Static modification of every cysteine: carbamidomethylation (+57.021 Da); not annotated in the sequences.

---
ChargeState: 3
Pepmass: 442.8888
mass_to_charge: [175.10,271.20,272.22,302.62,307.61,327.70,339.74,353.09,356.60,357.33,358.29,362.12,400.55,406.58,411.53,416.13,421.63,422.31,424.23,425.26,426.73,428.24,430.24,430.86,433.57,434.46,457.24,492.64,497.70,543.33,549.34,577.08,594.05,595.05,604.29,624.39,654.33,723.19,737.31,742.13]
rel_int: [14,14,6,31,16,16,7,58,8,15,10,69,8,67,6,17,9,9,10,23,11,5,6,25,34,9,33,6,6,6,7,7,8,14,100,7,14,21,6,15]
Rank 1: KFGCTEFVNPK [confident, 98%]
PTMs: only the fixed ones | Formula: C60H91N15O17S | Calculated monoisotopic mass: 1325.6438 Da | Share of listed intensity explained: 45% | Order not fixed by the main ion series: K1-G3, C4-T5, V8-K11
Fragment ions:
y(5)(2+): 302.62
b(6)-H2O(2+): 353.09
b(6)(2+): 362.12
b(7)-H2O(2+): 426.73
y(4): 457.24
y(8)(2+): 497.70
b(5): 594.05
y(5): 604.29
b(6): 723.19

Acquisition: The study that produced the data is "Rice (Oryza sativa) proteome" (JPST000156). The sample analysed here came from Oryza sativa. The sample: material: undifferentiated cultured cells; extract: tryptic digest. enzyme=trypsin. Instrument used: LTQ Orbitrap. Fragment tolerance: 0.5 m/z.